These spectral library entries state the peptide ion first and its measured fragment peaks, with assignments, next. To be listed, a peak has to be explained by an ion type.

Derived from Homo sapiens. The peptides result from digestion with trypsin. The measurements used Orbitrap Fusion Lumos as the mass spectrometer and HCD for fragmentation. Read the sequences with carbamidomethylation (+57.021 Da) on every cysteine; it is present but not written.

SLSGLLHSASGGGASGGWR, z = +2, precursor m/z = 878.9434
159.0779 3 int SA
159.0917 9 immonium W
173.1280 11 a2
175.1190 12 y1
183.1129 4 b2-H2O
201.1232 10 b2
225.0983 7 int HS
243.1098 5 int GGGA
251.1507 7 int LH
258.1453 10 int LSG
327.1666 16 b4-H2O
345.1767 10 b4
371.2303 4 int LSGL
430.2675 14 a5
440.2523 17 b5-H2O
458.2619 10 b5
543.3485 4 a6
553.3325 8 b6-H2O
562.2712 3 y5
571.3470 5 b6
584.7670 13 y13-H2O^2
593.7717 26 y13^2
633.3101 4 y6
641.3065 4 y14-H2O^2
641.8059 5 y14-NH3^2
650.3161 11 y14^2
680.4117 9 a7
690.3949 3 b7-H2O
708.4041 10 b7
735.3666 5 y16^2
769.8809 3 y17-H2O^2
778.8857 17 y17^2
795.4332 8 b8
804.3768 15 y9
848.4653 4 b9-H2O
869.9350 15 parent-H2O^2
870.4361 21 parent-NH3^2
891.4088 33 y10
953.5040 3 b10
962.4457 44 y11
1031.4750 7 y12-H2O
1049.4779 100 y12
1168.5277 6 y13-H2O
1169.5127 6 y13-NH3
1186.5356 74 y13
1299.6189 25 y14
Conf.: 99%